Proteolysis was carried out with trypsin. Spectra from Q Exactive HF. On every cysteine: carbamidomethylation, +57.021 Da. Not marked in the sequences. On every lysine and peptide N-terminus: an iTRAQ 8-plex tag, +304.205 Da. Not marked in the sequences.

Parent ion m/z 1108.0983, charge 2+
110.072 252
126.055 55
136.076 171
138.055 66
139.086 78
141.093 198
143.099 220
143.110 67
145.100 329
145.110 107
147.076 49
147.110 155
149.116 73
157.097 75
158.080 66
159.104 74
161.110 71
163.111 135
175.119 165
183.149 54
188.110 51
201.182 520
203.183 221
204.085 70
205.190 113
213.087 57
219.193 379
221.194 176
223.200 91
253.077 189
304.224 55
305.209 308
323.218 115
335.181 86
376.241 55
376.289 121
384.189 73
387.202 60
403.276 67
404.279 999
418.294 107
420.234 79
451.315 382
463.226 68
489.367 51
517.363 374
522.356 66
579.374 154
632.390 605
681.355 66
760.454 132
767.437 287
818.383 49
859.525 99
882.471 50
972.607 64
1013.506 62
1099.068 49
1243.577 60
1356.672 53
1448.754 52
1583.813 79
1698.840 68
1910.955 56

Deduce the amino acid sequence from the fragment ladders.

The neutral mass calculated from the precursor m/z 1108.0983 and charge 2+ is 2214.182 Da.

Reading the y ions from the C-terminus, with water plus a proton (19.018) as the start:
y1 451.315: +432.297 = K(+304.21)
y2 522.356: +71.041 = A
y3 579.374: +57.018 = G
y5 767.437: +188.063 = a mass that would fit G + M, or S + T
y6 882.471: +115.034 = D
y7 1013.506: +131.035 = M
y9 1243.577: +230.071 = a mass that would fit D + D, or E + T
y10 1356.672: +113.095 = L/I
y12 1583.813: +227.141 = a mass that would fit A + R, or L/I + N, or Q + V
y13 1698.840: +115.027 = a gap consistent with D
Last y -> MH+ (whole peptide): 516.35 = a mass that would fit L/I + V, after taking off the terminal +304.21

Series: b; read from: N-terminus; start: a proton (1.007):
b1 404.279: +403.272 = V with the terminal +304.21
b2 517.363: +113.084 = L/I
b3 632.390: +115.027 = a gap consistent with D
b4 760.454: +128.064 = Q
b5 859.525: +99.071 = V
b6 972.607: +113.082 = L/I
b(n) 1448.754: +476.147 = a gap (residues unknown)

The steps fix VL[115.027 Da]QVL[230.071 Da]MD[188.063 Da]GAK, where a mass stands for residues that they leave open. I and L are not distinguished.

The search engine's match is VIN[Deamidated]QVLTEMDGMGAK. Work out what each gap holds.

Gap 115.027 -> N[Deamidated] (115.027)
Gap 230.071 -> TE (230.090)
Gap 188.063 -> GM (188.062)
The whole peptide comes to 2214.185 Da, against 2214.182 measured.

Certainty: 99%
Ions assigned: 305.209 is intact tag; 376.289 is a1; 404.279 is b1; 451.315 is y1; 489.367 is a2; 517.363 is b2; 522.356 is y2; 579.374 is y3; 632.390 is b3; 760.454 is b4; 767.437 is y5; 859.525 is b5; 882.471 is y6; 972.607 is b6; 1013.506 is y7; 1243.577 is y9; 1356.672 is y10; 1448.754 is b10; 1583.813 is y12; 1698.840 is y13